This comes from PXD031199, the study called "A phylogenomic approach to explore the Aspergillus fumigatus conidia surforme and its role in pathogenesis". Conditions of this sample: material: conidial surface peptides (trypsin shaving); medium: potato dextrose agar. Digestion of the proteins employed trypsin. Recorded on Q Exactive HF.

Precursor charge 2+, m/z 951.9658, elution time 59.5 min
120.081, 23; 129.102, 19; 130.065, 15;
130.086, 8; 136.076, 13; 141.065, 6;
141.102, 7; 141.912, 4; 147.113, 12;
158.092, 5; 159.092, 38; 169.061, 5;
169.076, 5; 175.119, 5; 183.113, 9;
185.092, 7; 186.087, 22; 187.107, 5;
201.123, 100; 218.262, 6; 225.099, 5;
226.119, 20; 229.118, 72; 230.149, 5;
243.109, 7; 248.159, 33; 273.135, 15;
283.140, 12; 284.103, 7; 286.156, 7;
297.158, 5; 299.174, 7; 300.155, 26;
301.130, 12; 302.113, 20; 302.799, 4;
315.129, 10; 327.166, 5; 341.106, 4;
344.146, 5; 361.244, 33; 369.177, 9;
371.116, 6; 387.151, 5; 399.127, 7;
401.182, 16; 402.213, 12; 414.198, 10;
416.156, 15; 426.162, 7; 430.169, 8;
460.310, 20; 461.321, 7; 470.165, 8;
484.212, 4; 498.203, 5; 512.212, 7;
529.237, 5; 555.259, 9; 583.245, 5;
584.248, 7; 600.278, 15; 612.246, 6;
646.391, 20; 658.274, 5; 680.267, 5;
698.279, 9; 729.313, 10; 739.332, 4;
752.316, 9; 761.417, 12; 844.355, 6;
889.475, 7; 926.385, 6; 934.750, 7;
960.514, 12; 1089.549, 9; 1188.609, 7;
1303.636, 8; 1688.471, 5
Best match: DLANWDVEAQDWVITK
Reliability: near certain
Calculated monoisotopic mass: 1901.9159 Da
Precursor mass error: +0.6 ppm
Intensity explained: 65%
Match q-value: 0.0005
Order taken from the database: D1-L2
Annotation: 201.123 is a2+ | 229.118 is b2+ | 159.092 is imm. W | 361.244 is y3+ | 248.159 is y2+ | 300.155 is b3+ | 186.087 is AN internal | 646.391 is y5+ | 460.310 is y4+ | 302.113 is WD internal | 129.102 is y1-H2O+ | 401.182 is WDV internal | 600.278 is b5+ | 273.135 is NW-CO internal | 416.156 is NWD internal | 761.417 is y6+ | 147.113 is y1+ | 301.130 is NW internal | 960.514 is y8+ | 315.129 is AQD internal | 414.198 is b4+ | 1089.549 is y9+ | 698.279 is b6-NH3+ | 130.086 is y1-NH3+ | 1303.636 is y11+ | 430.169 is QDW internal | 1188.609 is y10+ | 889.475 is y7+ | 286.156 is WV internal | 926.385 is b8-NH3+ | 529.237 is QDWV internal | 230.149 is y2-H2O+ | 344.146 is DVE internal | 583.245 is b5-NH3+ | 158.092 is AN-CO internal